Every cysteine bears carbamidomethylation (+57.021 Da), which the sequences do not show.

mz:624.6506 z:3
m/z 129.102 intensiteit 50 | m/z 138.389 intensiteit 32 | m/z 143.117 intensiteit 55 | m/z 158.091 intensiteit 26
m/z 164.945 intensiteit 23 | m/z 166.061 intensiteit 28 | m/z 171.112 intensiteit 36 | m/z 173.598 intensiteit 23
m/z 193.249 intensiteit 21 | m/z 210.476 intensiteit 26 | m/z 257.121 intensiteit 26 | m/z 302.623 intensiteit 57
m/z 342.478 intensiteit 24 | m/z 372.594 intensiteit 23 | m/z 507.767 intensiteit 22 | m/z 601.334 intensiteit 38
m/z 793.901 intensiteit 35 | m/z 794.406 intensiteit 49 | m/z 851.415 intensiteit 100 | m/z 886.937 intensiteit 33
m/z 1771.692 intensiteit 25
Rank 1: VADGSLVTDRWTAHTSR
Estimated probability: 0.90
PTMs: none
Error: +0.7 ppm
Share of listed intensity explained: 47%
Cleavages seen: 4 of 16
Organism: Aspergillus brasiliensis
Observed mass: 1870.930 Da
Order not shown by the fragments: G4-R10, W11-R17
Matched peaks: 793.901 = y14²⁺, 851.415 = y15²⁺, 886.937 = y16²⁺, 171.112 = b2, 507.767 = b10²⁺, 158.091 = y1-NH3, 143.117 = a2, 794.406 = y14²⁺ 13C

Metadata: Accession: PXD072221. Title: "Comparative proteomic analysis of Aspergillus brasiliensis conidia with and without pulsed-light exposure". The sample originates from Aspergillus brasiliensis CBS 101740. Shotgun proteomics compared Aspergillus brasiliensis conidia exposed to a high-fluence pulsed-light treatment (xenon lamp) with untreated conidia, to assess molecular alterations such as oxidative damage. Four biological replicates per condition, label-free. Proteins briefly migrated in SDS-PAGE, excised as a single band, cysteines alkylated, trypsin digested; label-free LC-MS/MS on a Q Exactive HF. The sample: strain: CBS 101740; material: conidia; treatment: pulsed light; dose: 1.24 J/cm2. For digestion, trypsin was used. The instrument used was Q Exactive HF.